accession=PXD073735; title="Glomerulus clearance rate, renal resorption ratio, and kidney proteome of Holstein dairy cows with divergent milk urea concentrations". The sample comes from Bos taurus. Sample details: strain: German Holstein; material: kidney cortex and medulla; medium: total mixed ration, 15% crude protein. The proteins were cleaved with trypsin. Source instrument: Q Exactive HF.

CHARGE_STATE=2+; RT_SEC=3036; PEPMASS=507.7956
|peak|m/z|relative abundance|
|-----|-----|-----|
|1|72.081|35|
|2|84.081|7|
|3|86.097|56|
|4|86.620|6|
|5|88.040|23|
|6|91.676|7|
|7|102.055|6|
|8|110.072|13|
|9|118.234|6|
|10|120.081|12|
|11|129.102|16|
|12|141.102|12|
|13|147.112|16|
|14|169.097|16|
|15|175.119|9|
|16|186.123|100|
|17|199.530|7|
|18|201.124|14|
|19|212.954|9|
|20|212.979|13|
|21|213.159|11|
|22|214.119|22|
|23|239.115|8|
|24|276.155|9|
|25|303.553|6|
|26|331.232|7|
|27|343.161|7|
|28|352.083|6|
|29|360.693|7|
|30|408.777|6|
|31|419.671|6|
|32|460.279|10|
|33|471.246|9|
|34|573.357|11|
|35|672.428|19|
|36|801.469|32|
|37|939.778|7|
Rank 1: NVEVIELAK
Probability: 99%
Alternative assignments: none found
Modifications: none
Elemental formula: C45H79N11O15
Calculated mass: 1013.5757 Da
Mass error: +0.9 ppm
Cleavages seen: 6 of 8
From protein: AP-3 complex subunit beta-1 (AP3B1, Q32PG1)
Position in protein: 650-658
Organism: Bos taurus
Observed mass: 1013.577 Da
Order not fixed by the main ion series: N1-V2, L7-A8
Peak annotations:
a2: 186.123
immonium L/I: 86.097
immonium V: 72.081
y7: 801.469
b2: 214.119
y6: 672.428
y1: 147.112
y1-H2O: 129.102
y2-NH3: 201.124
y5: 573.357
VI internal: 213.159
y4: 460.279
EVIE internal: 471.246
b3: 343.161
immonium K-NH3: 84.081
y3: 331.232
immonium E: 102.055